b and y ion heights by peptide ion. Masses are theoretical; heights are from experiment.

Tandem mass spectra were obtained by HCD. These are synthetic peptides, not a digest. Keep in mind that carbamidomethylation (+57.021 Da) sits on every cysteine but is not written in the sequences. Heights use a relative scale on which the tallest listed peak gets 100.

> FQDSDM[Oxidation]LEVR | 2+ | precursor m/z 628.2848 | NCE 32
175.119	17	y1
274.187	24	y2
276.134	45	b2
391.161	11	b3
403.230	14	y3
433.208	2	y7++
516.314	13	y4
554.751	4	y9++
593.220	2	b5
663.349	15	y5
778.376	10	y6
865.408	28	y7
980.435	100	y8
1108.494	5	y9

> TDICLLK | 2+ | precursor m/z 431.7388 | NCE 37
147.113	79	y1
217.082	67	b2
260.197	79	y2
323.701	2	y5++
330.166	9	b3
373.281	49	y3
490.197	5	b4
533.312	100	y4
646.396	49	y5
761.423	37	y6

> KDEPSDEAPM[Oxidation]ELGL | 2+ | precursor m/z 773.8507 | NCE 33
132.102	11	y1
189.123	28	y2
244.129	7	b2
302.207	10	y3
373.172	26	b3
401.167	5	b7++
436.685	10	b8++
470.225	3	b4
485.212	22	b9++
557.257	5	b5
558.729	17	b10++
623.251	9	b11++
672.284	17	b6
675.338	21	y6
679.793	2	b12++
746.375	2	y7
801.326	21	b7
872.363	100	b8
969.416	3	b9
1116.451	10	b10
1245.494	18	b11

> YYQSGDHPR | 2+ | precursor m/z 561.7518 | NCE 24
272.172	30	y2
327.134	45	b2
398.688	57	y7++
409.231	23	y3
455.193	28	b3
480.220	45	y8++
581.279	31	y5
668.311	89	y6
796.370	100	y7
851.332	20	b7

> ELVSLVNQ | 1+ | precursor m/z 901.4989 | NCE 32
147.076	19	y1
243.134	93	b2
261.119	100	y2
342.202	72	b3
360.188	22	y3
429.234	80	b4
542.318	70	b5
641.387	16	b6